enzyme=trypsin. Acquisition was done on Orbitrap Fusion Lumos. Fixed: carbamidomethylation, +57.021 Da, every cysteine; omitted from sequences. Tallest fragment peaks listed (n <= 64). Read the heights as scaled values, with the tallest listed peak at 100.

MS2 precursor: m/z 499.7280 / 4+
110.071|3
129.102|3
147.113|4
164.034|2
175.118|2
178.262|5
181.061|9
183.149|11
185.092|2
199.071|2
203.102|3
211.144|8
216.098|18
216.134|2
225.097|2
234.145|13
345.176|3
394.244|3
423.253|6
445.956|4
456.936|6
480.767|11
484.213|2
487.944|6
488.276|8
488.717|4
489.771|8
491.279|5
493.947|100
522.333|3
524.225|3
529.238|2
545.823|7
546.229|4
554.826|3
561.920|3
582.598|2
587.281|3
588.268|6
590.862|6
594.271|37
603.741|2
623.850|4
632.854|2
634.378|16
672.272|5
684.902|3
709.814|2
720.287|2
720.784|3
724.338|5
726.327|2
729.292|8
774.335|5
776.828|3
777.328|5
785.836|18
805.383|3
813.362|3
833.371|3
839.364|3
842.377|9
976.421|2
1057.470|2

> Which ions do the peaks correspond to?
147.113 [y1] | 234.145 [y2] | 587.281 [y5] | 724.338 [y6] | 839.364 [y7] | 976.421 [y8] | 488.717 [y8(2+)] | 546.229 [y9(2+)] | 603.741 [y10(2+)] | 672.272 [y11(2+)] | 729.292 [y12(2+)] | 785.836 [y13(2+)] | 524.225 [y13(3+)] | 842.377 [y14(2+)] | 561.920 [y14(3+)] | 594.271 [y15(3+)] | 445.956 [y15(4+)] | 216.098 [b2] | 129.102 [y1-H2O] | 216.134 [y2-H2O] | 345.176 [y3-H2O] | 720.287 [y12-H2O(2+)] | 720.784 [y12-NH3(2+)] | 776.828 [y13-H2O(2+)] | 777.328 [y13-NH3(2+)] | 833.371 [y14-H2O(2+)] | 199.071 [b2-NH3] | 110.071 [imm. H]

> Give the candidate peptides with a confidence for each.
{"SQPLLNHDDHDHSHESK": "99%"}